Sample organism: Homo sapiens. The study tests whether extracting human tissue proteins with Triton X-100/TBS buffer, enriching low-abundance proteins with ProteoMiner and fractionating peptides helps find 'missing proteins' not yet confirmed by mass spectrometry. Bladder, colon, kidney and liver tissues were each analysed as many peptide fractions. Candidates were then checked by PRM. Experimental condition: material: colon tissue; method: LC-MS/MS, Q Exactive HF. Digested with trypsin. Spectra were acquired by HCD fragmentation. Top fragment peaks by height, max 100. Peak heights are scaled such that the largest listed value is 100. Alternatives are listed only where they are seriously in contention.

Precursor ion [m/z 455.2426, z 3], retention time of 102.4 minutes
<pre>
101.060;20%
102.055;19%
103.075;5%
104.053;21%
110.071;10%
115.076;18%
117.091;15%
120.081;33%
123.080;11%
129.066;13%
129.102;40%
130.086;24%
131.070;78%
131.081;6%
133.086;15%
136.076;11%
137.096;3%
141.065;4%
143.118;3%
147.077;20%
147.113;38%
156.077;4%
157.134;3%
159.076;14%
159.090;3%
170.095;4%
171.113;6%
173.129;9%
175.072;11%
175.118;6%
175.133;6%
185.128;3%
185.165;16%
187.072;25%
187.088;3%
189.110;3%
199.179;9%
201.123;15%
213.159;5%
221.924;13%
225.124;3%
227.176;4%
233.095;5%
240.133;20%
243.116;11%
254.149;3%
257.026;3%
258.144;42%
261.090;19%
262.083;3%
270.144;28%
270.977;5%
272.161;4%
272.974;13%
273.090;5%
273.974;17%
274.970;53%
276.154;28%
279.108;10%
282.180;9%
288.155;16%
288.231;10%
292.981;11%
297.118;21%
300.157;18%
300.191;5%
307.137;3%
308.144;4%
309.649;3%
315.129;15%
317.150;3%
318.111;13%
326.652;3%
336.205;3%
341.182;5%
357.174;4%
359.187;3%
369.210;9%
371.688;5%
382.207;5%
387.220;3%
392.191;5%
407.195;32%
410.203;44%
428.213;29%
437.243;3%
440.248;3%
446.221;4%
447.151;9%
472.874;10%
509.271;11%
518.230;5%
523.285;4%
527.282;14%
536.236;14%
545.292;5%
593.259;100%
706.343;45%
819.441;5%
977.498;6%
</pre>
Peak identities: 147.113 -> y1, 276.154 -> y2, 407.195 -> y3, 536.236 -> y4, 593.259 -> y5, 706.343 -> y6, 977.498 -> y9, 175.072 -> b2, 288.155 -> b3, 387.220 -> b4, 545.292 -> b6, 129.102 -> y1-H2O, 130.086 -> y1-NH3, 258.144 -> y2-H2O, 518.230 -> y4-H2O, 270.144 -> b3-H2O, 369.210 -> b4-H2O, 527.282 -> b6-H2O, 147.077 -> a2, 254.149 -> internal-SAL-H2O, 272.161 -> internal-SAL, 282.180 -> internal-SLV-H2O, 300.157 -> internal-LGE, 300.191 -> internal-SLV, 318.111 -> internal-GEM, 447.151 -> internal-GEME, 102.055 -> imm(E), 104.053 -> imm(M)
Peptide: SSLVSALLGEMEK
Est. probability: 99%
Protein's organism: Homo sapiens
Measured neutral mass: 1362.706 Da
Residues whose order the peaks leave open: S5-A6